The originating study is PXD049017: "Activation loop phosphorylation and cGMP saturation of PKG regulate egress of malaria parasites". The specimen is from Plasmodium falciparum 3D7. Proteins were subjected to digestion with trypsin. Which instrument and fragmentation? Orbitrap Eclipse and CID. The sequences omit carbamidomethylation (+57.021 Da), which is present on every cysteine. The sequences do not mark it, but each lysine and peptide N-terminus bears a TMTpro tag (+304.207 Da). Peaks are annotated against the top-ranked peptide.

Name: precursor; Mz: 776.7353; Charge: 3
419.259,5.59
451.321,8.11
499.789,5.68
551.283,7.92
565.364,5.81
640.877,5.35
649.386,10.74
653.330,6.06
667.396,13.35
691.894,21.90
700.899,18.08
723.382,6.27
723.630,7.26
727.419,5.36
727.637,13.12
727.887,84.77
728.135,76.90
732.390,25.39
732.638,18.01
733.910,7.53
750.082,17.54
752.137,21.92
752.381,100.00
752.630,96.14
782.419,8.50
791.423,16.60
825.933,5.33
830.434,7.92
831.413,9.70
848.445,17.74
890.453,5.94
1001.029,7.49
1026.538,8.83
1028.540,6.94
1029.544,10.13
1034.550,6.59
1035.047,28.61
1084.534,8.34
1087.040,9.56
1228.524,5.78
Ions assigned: y1 +K = 451.321, b1 +N = 419.259, b5 = 848.445, b6++ +K = 640.877, b8++ +GE = 733.910, b9++ +D = 791.423, y3-H3PO4 = 649.386, y7-H3PO4++ = 691.894, b5-H2O = 830.434, b5-NH3 = 831.413, b9-H2O++ = 782.419, b10-H3PO4++ = 825.933, b11-H3PO4++ = 890.453
Match: NINSDKGEDS[+79.9663]EK
Conf.: very strong, 98%
PTMs: phosphorylation on S10; Monoisotopic mass: 2327.1828 Da; Mass error: +0.6 ppm; Share of listed intensity explained: 17%; Protein match: HECT-type E3 ubiquitin transferase (PF3D7_0704600, C0H4K6); Protein's organism: Plasmodium falciparum; Measured neutral mass: 2327.184 Da; Residues whose order the peaks leave open: I2-D5, G7-E8, S10-E11